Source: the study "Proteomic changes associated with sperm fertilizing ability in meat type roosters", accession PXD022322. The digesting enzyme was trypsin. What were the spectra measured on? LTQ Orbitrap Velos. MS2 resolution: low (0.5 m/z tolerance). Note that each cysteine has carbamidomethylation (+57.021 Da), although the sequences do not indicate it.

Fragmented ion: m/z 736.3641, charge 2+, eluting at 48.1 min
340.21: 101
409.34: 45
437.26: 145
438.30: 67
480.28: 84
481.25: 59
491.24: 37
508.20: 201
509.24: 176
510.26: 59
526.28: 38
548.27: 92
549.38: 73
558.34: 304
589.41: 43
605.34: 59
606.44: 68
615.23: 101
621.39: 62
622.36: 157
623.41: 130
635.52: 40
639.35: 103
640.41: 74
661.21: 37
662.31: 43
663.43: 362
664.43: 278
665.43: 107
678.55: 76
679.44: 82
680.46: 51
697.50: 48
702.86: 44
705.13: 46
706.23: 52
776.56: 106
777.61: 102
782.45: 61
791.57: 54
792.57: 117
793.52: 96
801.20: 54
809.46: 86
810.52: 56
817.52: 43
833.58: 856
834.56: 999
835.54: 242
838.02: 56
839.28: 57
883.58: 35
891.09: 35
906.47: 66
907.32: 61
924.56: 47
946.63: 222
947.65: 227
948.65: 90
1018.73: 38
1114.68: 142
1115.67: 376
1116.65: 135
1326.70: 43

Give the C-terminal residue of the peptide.
Lysine, K.

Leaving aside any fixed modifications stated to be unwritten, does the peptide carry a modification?
No reportable modification.

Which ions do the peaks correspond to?
y4 (548.27), y5 (663.43), y6 (776.56), y7 (833.58), y8 (946.63), y10 (1114.68), y11++ (615.23), b5 (526.28), b6 (639.35), b8 (809.46), b9 (924.56), b3-H2O (340.21), b4-H2O (437.26), b5-H2O (508.20), b6-H2O (621.39), b6-NH3 (622.36), b7-H2O (678.55), b7-NH3 (679.44), b8-H2O (791.57), b8-NH3 (792.57), b9-H2O (906.47), b8 isotope (810.52)

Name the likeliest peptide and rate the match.
* ENNPALGIDCLQK (confidence 99%)